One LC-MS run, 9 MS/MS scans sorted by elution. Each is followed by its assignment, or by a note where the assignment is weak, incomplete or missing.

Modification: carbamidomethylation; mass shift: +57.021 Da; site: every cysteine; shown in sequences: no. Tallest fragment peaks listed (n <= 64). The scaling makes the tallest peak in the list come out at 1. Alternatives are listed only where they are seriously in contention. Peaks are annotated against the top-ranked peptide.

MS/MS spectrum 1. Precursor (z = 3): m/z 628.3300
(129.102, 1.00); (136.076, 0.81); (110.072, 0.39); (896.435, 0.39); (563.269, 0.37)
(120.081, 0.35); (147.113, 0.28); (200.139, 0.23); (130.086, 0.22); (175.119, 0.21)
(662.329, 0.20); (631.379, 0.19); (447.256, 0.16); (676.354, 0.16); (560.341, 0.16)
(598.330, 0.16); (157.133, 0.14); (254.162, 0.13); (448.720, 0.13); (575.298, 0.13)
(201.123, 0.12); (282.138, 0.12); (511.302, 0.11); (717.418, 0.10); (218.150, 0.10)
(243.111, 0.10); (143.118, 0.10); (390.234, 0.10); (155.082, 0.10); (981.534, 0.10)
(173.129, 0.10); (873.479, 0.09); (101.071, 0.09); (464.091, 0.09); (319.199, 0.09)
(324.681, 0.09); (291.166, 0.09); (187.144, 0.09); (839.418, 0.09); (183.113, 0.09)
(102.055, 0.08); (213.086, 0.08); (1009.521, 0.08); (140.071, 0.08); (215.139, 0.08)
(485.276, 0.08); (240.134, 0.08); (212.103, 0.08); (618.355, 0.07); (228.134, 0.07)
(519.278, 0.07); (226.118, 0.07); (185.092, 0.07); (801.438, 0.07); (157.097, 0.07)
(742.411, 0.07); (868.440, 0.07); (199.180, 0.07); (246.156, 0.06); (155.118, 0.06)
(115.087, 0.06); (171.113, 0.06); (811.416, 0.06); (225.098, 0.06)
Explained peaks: 147.113: y1 +K, 218.150: y2 +A, 319.199: y3 +T, 390.234: y4 +A, 447.256: y5 +G, 560.341: y6 +L, 631.379: y7 +A, 254.162: b2 +RP, 563.269: b5 +HGD, 282.138: b5(2+), 676.354: b6 +I, 839.418: b7 +Y, 896.435: b8 +G, 448.720: b8(2+), 1009.521: b9 +I, 662.329: b12(2+) +N[Deamidated]QA, 129.102: y1-H2O, 130.086: y1-NH3, 200.139: y2-H2O, 201.123: y2-NH3, 742.411: y8-NH3, 485.276: y10-H2O(2+), 811.416: a7, 868.440: a8, 981.534: a9, 143.118: internal GI-CO, 171.113: internal GI, 101.071: imm Q, 110.072: imm H, 136.076: imm Y
Sequence: RPHGDIYGIN[Deamidated]QALGATAK (possible); RPHGDIYGINQ[Deamidated]ALGATAK (possible); RPHGDIYGINQALGATAK as its M+1 isotope (unlikely)

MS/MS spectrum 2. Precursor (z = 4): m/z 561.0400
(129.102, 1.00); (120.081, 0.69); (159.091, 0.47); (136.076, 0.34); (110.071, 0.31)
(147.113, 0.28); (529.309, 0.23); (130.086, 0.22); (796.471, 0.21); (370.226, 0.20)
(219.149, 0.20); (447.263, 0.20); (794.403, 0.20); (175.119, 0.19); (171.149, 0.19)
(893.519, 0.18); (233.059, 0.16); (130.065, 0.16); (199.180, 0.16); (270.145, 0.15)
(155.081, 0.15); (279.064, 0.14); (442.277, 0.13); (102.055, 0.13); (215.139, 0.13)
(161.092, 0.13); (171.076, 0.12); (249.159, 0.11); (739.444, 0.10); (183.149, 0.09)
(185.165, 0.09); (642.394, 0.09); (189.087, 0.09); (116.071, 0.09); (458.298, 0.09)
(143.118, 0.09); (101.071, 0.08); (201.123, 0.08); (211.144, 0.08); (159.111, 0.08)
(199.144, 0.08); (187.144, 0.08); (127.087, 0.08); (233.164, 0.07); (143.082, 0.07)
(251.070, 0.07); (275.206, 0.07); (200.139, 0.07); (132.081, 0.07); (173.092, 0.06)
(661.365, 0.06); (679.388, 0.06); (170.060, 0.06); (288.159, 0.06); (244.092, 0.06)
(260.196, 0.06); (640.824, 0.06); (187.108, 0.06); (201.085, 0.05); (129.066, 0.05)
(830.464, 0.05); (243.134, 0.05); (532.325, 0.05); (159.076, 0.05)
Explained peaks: 147.113: y1 +K, 275.206: y2 +K, 532.325: y4 +WA, 661.365: y5 +E, 189.087: b2 +TS, 288.159: b3 +V, 129.102: y1-H2O, 130.086: y1-NH3, 640.824: y10-NH3(2+), 171.076: b2-H2O, 270.145: b3-H2O, 161.092: a2, 101.071: imm Q, 102.055: imm E, 110.071: imm H, 159.091: imm W
Sequence: TSVVVGTWNQEEHIEWAKK (probable)

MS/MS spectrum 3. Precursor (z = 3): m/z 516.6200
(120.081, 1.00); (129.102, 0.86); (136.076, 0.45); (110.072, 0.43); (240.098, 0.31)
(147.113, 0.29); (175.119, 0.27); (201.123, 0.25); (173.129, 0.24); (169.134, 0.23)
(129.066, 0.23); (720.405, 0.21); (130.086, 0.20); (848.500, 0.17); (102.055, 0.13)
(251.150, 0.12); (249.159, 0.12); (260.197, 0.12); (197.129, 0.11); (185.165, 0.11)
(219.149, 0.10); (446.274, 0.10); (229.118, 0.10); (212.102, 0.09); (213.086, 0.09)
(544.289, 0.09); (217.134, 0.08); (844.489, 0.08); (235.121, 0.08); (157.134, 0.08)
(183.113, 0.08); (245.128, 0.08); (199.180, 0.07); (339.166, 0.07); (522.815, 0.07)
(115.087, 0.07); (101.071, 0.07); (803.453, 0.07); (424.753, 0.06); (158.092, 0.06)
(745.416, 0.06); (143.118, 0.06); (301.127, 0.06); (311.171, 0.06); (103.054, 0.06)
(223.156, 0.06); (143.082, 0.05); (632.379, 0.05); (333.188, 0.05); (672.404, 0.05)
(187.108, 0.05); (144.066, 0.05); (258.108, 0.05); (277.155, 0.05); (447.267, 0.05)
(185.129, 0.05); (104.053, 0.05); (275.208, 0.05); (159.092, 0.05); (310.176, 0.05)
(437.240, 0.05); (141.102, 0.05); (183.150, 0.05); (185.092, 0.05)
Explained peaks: 147.113: y1 +K, 260.197: y2 +L, 720.405: y7, 848.500: y8 +K, 424.753: y8(2+), 522.815: y10(2+) +PV, 258.108: b2 +EQ, 129.102: y1-H2O, 130.086: y1-NH3, 240.098: b2-H2O, 339.166: b3-H2O, 102.055: a1, 101.071: imm Q, 120.081: imm F
Sequence: EQVFPVKGGFQALK (probable)

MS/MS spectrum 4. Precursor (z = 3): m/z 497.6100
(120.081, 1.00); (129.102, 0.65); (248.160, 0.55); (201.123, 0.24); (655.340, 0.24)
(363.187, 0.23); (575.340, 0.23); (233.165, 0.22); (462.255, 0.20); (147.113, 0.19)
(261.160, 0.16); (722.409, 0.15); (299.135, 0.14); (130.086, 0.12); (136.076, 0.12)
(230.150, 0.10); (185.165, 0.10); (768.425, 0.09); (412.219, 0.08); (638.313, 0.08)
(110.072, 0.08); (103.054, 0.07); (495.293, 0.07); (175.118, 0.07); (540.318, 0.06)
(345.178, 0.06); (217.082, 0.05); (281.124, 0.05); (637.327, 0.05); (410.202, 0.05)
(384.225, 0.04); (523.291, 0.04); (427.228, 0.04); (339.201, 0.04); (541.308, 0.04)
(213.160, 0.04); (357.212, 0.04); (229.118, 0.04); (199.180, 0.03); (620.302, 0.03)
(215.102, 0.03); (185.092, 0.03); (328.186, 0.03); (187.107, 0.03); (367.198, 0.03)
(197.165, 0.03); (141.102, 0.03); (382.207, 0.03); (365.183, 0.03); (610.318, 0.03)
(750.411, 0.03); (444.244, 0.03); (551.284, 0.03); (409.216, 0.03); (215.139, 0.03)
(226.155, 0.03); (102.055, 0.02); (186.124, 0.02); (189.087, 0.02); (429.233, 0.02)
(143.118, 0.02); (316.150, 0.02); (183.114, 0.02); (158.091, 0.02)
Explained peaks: 147.113: y1 +K, 248.160: y2 +T, 363.187: y3 +D, 462.255: y4 +V, 575.340: y5 +L, 722.409: y6 +F, 229.118: b2 +DL, 357.212: b3 +K, 655.340: b6 +PSN, 768.425: b7 +I, 129.102: y1-H2O, 130.086: y1-NH3, 230.150: y2-H2O, 345.178: y3-H2O, 444.244: y4-H2O, 339.201: b3-H2O, 523.291: b5-H2O, 637.327: b6-H2O, 638.313: b6-NH3, 750.411: b7-H2O, 201.123: a2, 185.092: internal PS, 185.165: internal LV-CO, 187.107: internal VD-CO, 189.087: internal DT-CO, 213.160: internal LV, 215.102: internal VD, 217.082: internal DT, 226.155: internal KP, 233.165: internal IF-CO, 261.160: internal IF, 281.124: internal PSN-H2O, 299.135: internal PSN, 316.150: internal VDT, 328.186: internal LVD, 412.219: internal PSNI, 427.228: internal KPSN, 429.233: internal LVDT, 120.081: imm F
Sequence: DLKPSNIFLVDTK as its M+1 isotope (probable)

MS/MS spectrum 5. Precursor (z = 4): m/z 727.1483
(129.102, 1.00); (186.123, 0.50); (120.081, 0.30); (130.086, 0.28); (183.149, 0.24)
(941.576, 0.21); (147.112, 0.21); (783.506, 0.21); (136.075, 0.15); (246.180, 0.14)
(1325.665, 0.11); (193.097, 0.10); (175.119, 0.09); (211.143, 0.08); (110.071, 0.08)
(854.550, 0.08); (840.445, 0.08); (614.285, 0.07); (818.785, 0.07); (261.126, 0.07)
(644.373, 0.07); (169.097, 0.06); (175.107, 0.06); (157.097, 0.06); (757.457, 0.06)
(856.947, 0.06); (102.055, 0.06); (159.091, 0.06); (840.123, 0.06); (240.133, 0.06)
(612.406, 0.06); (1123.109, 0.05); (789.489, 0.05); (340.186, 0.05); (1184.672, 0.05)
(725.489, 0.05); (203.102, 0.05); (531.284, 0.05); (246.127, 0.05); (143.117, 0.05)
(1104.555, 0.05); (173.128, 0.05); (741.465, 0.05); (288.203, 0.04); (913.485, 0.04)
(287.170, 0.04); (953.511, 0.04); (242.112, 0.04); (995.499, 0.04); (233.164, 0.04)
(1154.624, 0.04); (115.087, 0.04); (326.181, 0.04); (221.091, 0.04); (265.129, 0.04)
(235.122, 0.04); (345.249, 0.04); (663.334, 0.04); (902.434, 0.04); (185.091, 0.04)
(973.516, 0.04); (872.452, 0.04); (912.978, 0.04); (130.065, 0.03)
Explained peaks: 147.112: y1 +K, 246.180: y2 +V, 345.249: y3 +V, 173.128: y3(2+), 789.489: y7, 840.123: y23(3+), 203.102: b2 +TT, 856.947: b17(2+), 129.102: y1-H2O, 130.086: y1-NH3, 612.406: y6-CH4SO, 725.489: y7-CH4SO, 185.091: b2-H2O, 242.112: b3-H2O, 175.107: a2, 287.170: internal TGK, 340.186: internal PIE, 102.055: imm E, 120.081: imm F
Sequence: TTGKPIEASIRGELSGDFEKLM[Oxidation]LAVVK (probable)

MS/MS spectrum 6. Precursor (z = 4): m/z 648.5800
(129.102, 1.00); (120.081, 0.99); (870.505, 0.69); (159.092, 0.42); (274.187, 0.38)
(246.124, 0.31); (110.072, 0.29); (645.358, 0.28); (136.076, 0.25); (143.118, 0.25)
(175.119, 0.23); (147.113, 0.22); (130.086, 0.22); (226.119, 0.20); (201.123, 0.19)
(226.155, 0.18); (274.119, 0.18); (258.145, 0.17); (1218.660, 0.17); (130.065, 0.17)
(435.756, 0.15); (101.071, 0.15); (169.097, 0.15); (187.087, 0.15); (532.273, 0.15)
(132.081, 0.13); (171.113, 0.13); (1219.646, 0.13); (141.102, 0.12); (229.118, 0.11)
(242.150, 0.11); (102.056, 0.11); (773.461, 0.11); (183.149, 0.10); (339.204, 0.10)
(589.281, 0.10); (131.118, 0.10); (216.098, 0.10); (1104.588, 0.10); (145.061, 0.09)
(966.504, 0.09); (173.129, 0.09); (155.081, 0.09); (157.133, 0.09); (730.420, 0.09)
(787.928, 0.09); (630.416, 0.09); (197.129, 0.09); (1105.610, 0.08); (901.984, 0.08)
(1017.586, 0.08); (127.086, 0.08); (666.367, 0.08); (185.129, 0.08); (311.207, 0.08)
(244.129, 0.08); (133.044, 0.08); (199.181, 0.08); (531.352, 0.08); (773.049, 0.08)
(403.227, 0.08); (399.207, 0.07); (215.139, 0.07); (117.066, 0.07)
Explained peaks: 175.119: y1 +R, 274.187: y2 +V, 403.227: y3 +E, 532.273: y4 +E, 645.358: y5 +L, 773.461: y6 +K, 870.505: y7 +P, 435.756: y7(2+), 1017.586: y8 +F, 1104.588: y9 +S, 1218.660: y10 +N, 666.367: y11(2+) +L, 730.420: y12(2+) +K, 787.928: y13(2+) +D, 901.984: y15(2+) +DI, 966.504: y16(2+) +E, 145.061: b2 +SG, 258.145: b3 +L, 117.066: a2, 143.118: internal GL-CO, 171.113: internal GL, 201.123: internal DI-CO, 226.155: internal PK, 229.118: internal DI, 244.129: internal DK, 246.124: internal SW-CO, 274.119: internal SW, 102.056: imm E, 120.081: imm F, 159.092: imm W
Sequence: SGLQ[Deamidated]SWEDIDKLNSFPKLEEVR (probable); SGLQSWEDIDKLNSFPKLEEVR as its M+1 isotope (unlikely)
The extra dalton could be deamidation or an isotope peak.

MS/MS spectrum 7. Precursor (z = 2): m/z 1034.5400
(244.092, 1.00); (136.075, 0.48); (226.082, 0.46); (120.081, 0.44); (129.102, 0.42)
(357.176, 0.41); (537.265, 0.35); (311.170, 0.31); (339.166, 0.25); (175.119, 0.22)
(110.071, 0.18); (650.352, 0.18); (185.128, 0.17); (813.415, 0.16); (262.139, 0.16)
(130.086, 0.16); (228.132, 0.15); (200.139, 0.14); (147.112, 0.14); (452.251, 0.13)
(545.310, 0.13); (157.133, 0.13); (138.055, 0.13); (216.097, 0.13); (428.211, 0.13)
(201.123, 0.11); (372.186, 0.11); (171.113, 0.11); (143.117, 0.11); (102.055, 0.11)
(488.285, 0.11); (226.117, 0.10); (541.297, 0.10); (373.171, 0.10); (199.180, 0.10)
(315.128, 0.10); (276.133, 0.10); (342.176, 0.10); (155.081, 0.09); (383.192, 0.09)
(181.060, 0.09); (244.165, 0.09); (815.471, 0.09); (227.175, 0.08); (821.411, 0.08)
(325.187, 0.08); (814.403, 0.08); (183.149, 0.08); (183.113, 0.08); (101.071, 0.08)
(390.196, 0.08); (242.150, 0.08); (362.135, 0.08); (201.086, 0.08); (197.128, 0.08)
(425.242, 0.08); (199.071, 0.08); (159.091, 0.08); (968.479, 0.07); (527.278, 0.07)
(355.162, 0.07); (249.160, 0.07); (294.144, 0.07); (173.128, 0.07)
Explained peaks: 147.112: y1 +K, 262.139: y2 +D, 390.196: y3 +Q, 537.265: y4 +F, 650.352: y5 +I, 813.415: y6 +Y, 244.092: b2 +EN, 357.176: b3 +I, 541.297: b5 +IA, 129.102: y1-H2O, 130.086: y1-NH3, 372.186: y3-H2O, 373.171: y3-NH3, 226.082: b2-H2O, 339.166: b3-H2O, 452.251: b4-H2O, 102.055: a1, 216.097: a2, 143.117: internal AV-CO, 157.133: internal IA-CO, 171.113: internal AV, 185.128: internal IA, 199.180: internal II-CO, 200.139: internal NI-CO, 227.175: internal II, 228.132: internal NI, 242.150: internal AVA, 276.133: internal FQ, 342.176: internal NNL, 101.071: imm Q, 120.081: imm F, 136.075: imm Y
Sequence: ENIIAVATTNNLYIFQDK as its M+1 isotope (likely); ENIIAVATTN[Deamidated]NLYIFQDK (unlikely); ENIIAVATTNN[Deamidated]LYIFQDK (unlikely)

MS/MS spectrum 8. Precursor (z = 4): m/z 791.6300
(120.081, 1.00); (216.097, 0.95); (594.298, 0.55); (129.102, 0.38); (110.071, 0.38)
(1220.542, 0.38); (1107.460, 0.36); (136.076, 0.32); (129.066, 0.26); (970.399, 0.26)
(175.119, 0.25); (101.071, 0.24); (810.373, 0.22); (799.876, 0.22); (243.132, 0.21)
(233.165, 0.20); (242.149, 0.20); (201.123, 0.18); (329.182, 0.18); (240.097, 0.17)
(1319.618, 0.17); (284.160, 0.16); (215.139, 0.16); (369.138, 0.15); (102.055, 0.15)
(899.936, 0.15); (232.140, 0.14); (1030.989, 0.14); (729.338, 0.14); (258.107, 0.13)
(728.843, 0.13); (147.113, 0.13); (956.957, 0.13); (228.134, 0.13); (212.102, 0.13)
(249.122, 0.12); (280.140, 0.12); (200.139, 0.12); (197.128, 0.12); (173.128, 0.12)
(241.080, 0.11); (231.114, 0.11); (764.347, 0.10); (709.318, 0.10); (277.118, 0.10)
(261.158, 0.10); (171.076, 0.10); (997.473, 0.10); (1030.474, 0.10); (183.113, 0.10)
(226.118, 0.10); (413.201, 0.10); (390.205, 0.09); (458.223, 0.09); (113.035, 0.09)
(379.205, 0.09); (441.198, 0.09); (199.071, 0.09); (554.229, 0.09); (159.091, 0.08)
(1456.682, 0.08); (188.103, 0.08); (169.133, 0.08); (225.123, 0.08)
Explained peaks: 175.119: y1 +R, 594.298: y6, 709.318: y7 +D, 810.373: y8 +T, 970.399: y9 +C, 1107.460: y10 +H, 554.229: y10(2+), 1220.542: y11 +L, 1319.618: y12 +V, 1456.682: y13 +H, 728.843: y13(2+), 764.347: y14(2+) +A, 799.876: y15(2+) +A, 899.936: y17(2+) +SI, 956.957: y18(2+) +N, 1030.474: y19(2+) +F, 216.097: b2 +TN, 329.182: b3 +L, 458.223: b4 +E, 199.071: b2-NH3, 441.198: b4-NH3, 188.103: a2, 129.066: internal GA, 173.128: internal SI-CO, 183.113: internal SI-H2O, 200.139: internal NL-CO, 201.123: internal SI, 215.139: internal LE-CO, 225.123: internal LE-H2O, 228.134: internal NL, 233.165: internal FL-CO, 240.097: internal QE-H2O, 242.149: internal LQ, 243.132: internal LE, 249.122: internal EF-CO, 258.107: internal QE, 261.158: internal FL, 277.118: internal EF, 280.140: internal AAH, 379.205: internal AAHV, 101.071: imm Q, 102.055: imm E, 110.071: imm H, 120.081: imm F, 729.338: y13(2+) M+1
Sequence: TNLEFLQEQFNSIAAHVLHCTDSGFGAR as its M+1 isotope (possible); TNLEFLQ[Deamidated]EQFNSIAAHVLHCTDSGFGAR (unlikely); TNLEFLQEQ[Deamidated]FNSIAAHVLHCTDSGFGAR (unlikely)

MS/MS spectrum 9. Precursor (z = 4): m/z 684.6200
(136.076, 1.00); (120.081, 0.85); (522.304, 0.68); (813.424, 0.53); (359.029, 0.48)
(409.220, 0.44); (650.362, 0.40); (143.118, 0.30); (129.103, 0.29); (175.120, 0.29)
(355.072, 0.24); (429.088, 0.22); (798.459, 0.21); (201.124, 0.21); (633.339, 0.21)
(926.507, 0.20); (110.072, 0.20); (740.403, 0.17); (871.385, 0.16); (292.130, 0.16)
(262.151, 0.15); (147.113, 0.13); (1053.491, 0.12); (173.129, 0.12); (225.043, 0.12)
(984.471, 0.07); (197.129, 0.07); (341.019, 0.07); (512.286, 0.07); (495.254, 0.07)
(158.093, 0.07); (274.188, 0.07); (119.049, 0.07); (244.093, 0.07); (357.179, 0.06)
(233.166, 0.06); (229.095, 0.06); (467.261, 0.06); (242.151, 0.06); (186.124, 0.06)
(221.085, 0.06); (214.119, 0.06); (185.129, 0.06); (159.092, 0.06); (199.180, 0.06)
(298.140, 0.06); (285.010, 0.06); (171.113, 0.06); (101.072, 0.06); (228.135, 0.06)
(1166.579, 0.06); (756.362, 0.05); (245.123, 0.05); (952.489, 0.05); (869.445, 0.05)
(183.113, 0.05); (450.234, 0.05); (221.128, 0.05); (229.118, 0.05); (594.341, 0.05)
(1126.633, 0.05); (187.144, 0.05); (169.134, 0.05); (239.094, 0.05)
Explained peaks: 175.120: y1 +R, 262.151: y2 +S, 409.220: y3 +F, 522.304: y4 +L, 650.362: y5 +Q, 813.424: y6 +Y, 926.507: y7 +L, 1126.633: y9 +SL, 798.459: y13(2+), 171.113: b2 +GL, 512.286: b5 +NNL, 740.403: b7 +LD, 869.445: b8 +E, 158.093: y1-NH3, 245.123: y2-NH3, 633.339: y5-NH3, 495.254: b5-NH3, 143.118: a2, 173.129: internal LS-CO, 183.113: internal LS-H2O, 201.124: internal LS, 228.135: internal LN, 229.095: internal NN, 229.118: internal LD, 242.151: internal IQ, 244.093: internal EN, 292.130: internal YQ, 357.179: internal IQD, 101.072: imm Q, 120.081: imm F, 136.076: imm Y
Sequence: GLNNLLDENRIQDLSLLYQLFSR as its M+1 isotope (probable)

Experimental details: Taxon: Homo sapiens. The study profiles proteomes of primary human endothelial cells and fibroblasts activated with interleukin 1-beta, fractionated into secreted, cytoplasmic and nuclear proteins, to define cell type-specific inflammatory signatures. This dataset holds the cytoplasmic fraction of untreated (control) normal human dermal fibroblasts, with biological and technical replicates. Cleavage enzyme: trypsin. Fragmentation | HCD.